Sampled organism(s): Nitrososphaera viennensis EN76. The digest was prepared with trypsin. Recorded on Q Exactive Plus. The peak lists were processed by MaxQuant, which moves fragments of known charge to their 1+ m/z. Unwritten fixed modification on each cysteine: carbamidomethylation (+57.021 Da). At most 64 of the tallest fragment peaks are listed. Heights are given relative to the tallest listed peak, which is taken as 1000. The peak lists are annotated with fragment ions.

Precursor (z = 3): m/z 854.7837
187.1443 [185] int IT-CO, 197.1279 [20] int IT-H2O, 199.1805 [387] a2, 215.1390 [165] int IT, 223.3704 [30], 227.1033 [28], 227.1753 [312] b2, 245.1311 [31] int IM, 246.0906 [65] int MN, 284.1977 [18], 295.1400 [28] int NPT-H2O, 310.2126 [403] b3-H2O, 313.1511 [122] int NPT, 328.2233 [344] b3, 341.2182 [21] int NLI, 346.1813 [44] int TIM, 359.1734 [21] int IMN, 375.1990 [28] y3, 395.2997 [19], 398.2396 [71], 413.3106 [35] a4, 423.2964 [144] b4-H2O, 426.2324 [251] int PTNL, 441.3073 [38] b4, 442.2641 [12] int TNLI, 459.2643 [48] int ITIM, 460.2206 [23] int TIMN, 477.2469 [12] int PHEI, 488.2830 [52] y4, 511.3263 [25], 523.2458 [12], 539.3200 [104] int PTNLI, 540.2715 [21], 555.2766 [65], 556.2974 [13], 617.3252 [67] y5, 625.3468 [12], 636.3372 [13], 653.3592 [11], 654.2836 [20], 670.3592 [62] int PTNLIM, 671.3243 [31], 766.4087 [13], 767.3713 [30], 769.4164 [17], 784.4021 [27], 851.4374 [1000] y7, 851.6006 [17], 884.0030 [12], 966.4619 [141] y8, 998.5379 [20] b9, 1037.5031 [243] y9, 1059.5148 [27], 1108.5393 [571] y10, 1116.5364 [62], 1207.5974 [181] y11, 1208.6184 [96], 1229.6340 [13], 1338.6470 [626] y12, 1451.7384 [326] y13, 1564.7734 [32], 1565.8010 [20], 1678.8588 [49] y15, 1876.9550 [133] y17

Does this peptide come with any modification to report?
No reportable modification.

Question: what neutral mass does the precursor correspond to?
2561.329 Da, obtained as 3 × (m/z − 1.00728).

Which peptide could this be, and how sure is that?
LITIMNPTNLIMVAADPHEIAER, probability 99%

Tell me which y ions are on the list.
y3, y4, y5, y7, y8, y9, y10, y11, y12, y13, y15 and y17.

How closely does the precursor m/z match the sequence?
The mass error is -2.1 ppm, as the calculated m/z is 854.7855.

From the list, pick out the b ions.
b2, b3, b4 and b9.